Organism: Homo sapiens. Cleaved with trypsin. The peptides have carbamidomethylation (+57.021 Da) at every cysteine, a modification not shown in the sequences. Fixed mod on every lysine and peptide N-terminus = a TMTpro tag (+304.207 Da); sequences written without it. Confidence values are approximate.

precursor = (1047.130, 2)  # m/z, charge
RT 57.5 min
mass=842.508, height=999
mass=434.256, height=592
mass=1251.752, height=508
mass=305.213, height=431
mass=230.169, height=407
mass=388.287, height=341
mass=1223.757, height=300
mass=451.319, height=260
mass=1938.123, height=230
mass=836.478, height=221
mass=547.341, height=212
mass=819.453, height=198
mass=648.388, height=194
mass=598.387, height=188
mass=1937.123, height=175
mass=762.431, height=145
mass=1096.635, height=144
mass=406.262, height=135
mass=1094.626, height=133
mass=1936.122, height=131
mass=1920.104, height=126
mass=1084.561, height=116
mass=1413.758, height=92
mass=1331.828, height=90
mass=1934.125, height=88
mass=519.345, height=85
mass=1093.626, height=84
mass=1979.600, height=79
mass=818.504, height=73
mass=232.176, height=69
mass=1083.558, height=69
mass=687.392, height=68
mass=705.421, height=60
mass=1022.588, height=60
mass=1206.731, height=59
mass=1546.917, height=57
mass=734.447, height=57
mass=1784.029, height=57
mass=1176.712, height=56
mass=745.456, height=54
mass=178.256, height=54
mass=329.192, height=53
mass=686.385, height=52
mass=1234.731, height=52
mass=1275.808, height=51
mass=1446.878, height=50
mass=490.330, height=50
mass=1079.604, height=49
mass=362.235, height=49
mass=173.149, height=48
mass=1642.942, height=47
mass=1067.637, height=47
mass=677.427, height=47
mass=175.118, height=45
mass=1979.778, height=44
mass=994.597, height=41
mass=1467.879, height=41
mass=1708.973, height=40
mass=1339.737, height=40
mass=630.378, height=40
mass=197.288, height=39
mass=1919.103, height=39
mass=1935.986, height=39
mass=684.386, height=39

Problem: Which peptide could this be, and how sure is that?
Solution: EITNGKPFFK
Match confidence: 0.99
Other possibilities: none

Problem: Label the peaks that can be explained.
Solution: {"y1": 451.319, "y2": 598.387, "y3": 745.456, "y4": 842.508, "y6": 1331.828, "y8": 1546.917, "b1": 434.256, "b2": 547.341, "b3": 648.388, "b4": 762.431, "b5": 819.453, "b6": 1251.752, "b9": 1642.942, "b3-H2O": 630.378, "b6-NH3": 1234.731, "a1": 406.262, "a2": 519.345, "a6": 1223.757, "int GK": 490.330, "int KPF": 677.427, "int TNGK": 705.421, "int GKPF": 734.447, "cleaved tag": 305.213}

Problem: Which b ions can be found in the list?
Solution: b1, b2, b3, b4, b5, b6 and b9.

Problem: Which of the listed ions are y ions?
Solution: y1, y2, y3, y4, y6 and y8.